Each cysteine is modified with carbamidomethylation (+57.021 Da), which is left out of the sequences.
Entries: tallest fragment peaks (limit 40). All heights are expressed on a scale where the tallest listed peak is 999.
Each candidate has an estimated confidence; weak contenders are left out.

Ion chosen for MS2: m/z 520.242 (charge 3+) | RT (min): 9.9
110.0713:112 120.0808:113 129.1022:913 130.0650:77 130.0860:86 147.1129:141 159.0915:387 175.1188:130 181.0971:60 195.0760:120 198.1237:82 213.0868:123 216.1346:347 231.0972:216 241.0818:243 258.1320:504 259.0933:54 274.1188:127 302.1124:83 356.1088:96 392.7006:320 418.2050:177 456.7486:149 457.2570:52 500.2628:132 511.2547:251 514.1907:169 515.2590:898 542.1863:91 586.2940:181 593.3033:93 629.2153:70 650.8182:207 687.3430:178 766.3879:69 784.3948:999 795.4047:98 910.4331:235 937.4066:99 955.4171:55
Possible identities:
* EEDWSKPTAPNER (0.99)
Molecular formula: C66H99N19O25
Monoisotopic mass: 1557.7059 Da
Share of listed intensity explained: 69%
Backbone bonds with an ion: 10 of 12
Residues whose order the peaks leave open: N11-E12
Fragment matches:
159.0915  imm. W
175.1188  y(1)
198.1237  int. SK-H2O
216.1346  int. SK
231.0972  a(2)
241.0818  b(2)-H2O
258.1320  y(4) 2+
259.0933  b(2)
274.1188  int. WS
302.1124  int. DW
356.1088  b(3)-H2O
392.7006  y(7) 2+
418.2050  y(3)
456.7486  y(8) 2+
500.2628  y(9) 2+
515.2590  y(4)
542.1863  b(4)-H2O
586.2940  y(5)
593.3033  y(10) 2+
629.2153  b(5)-H2O
650.8182  y(11) 2+
687.3430  y(6)
766.3879  y(7)-H2O
784.3948  y(7)
955.4171  b(8)-H2O

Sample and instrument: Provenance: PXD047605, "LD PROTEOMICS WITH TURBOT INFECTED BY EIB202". The sample derives from Scophthalmus maximus. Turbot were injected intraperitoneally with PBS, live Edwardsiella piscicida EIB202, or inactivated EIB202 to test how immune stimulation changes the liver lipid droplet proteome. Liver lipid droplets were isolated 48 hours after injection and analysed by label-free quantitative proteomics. Digestion enzyme: trypsin. How were the spectra acquired? On Q Exactive HF, using HCD.